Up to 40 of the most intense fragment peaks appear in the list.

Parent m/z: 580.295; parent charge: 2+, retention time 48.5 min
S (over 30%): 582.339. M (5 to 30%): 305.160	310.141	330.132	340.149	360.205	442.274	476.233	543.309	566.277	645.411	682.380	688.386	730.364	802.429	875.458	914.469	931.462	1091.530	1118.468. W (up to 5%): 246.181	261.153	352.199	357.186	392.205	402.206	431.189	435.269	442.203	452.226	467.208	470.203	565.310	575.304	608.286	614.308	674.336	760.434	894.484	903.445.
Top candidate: DLENLVDDVK
Probability correct: 90%
Chemical formula: C49H82N12O20; Explained intensity: 14%; Bonds covered: 6 of 9; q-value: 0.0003
Marked peaks:
- y2, 246.18
- b3-H2O, 340.15
- y4, 476.23
- y5, 575.30
- y6, 688.39
- y7, 802.43
- y8, 931.46

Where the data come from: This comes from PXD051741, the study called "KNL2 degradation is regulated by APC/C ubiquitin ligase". The sample comes from Arabidopsis thaliana. Conditions of this sample: extract: IgG bead affinity purification, in-gel tryptic digest. Digest: trypsin. Mass spectrometer used: maXis.